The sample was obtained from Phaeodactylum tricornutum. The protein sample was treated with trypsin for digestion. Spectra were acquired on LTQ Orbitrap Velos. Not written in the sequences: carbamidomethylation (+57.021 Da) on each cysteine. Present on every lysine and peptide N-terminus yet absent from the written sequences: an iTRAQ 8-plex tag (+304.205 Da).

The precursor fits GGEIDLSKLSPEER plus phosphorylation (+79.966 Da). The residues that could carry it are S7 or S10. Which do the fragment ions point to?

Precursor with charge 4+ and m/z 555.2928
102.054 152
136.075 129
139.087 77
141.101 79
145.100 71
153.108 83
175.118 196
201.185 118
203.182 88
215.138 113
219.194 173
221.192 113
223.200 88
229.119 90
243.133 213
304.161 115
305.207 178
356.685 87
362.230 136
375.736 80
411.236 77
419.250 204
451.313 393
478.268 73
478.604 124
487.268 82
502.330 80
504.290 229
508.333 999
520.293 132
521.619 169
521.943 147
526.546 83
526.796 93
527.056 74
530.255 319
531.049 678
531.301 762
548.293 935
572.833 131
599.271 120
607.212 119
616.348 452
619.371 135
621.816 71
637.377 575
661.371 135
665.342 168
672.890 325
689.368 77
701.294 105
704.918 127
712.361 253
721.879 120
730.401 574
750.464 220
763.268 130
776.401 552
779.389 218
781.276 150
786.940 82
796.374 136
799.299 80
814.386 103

There is a fit between y7^2 at 621.816 and b8^2 at 704.918 and S10, and none between y7^2 at 621.816 and b8^2 at 704.918 and S7. The modified residue is S10: GGEIDLSKLS(+79.97)PEER.

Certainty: 99%
Annotated peaks:
175.118,y1
304.161,y2
530.255,y4
621.816,y7^2
665.342,y8^2
721.879,y9^2
779.389,y10^2
362.230,b1
419.250,b2
548.293,b3
661.371,b4
776.401,b5
704.918,b8^2
599.271,y5-H3PO4
712.361,y6-H3PO4
356.685,y6-H3PO4^2
572.833,y7-H3PO4^2
616.348,y8-H3PO4^2
672.890,y9-H3PO4^2
730.401,y10-H3PO4^2
786.940,y11-H3PO4^2
520.293,a3
215.138,int(EI-CO)
243.133,int(EI)
102.054,immonium E